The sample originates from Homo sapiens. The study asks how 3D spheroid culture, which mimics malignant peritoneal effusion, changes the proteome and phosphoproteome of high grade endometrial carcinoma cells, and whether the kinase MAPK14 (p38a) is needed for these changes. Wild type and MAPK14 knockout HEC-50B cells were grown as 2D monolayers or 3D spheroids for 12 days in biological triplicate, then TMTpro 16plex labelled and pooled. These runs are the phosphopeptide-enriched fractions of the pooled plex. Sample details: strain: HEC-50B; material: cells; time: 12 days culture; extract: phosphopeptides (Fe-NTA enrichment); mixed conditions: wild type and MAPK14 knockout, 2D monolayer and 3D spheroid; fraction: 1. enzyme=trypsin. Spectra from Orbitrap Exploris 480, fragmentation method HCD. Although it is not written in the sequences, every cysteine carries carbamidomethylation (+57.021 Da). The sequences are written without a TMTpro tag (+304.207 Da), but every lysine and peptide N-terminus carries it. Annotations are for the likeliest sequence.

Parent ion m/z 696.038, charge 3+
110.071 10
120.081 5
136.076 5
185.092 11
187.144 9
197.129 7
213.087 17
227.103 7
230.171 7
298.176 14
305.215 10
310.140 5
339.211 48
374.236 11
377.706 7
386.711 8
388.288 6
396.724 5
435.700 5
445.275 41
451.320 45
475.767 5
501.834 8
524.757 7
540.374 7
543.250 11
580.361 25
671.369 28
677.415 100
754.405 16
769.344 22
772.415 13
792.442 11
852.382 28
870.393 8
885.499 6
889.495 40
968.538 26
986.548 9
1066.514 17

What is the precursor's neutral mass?
Multiplying (m/z − 1.00728) by 3 gives a neutral mass of 2085.092 Da.

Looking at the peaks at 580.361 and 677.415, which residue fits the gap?
A residue mass of 97.053, that of proline (P), matches the observed gap of 97.054.

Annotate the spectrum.
- y1 +K, 451.320
- y2 +E, 580.361
- y3 +P, 677.415
- y3²⁺, 339.211
- y4 +D, 792.442
- y4²⁺, 396.724
- y5 +P, 889.495
- b2 +S[Phospho]A, 543.250
- b4 +PE, 769.344
- b5 +T, 870.393
- b2-H3PO4, 445.275
- b4-H3PO4, 671.369
- b5-H2O, 852.382
- b6-H3PO4, 885.499
- b7-H3PO4, 986.548
- b7-H2O, 1066.514
- internal-PD-CO, 185.092
- internal-PD, 213.087
- internal-PE, 227.103
- internal-PDP, 310.140
- cleaved tag, 305.215

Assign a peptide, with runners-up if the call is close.
S[Phospho]APETLTLPDPEK
Certainty: almost certain, 99%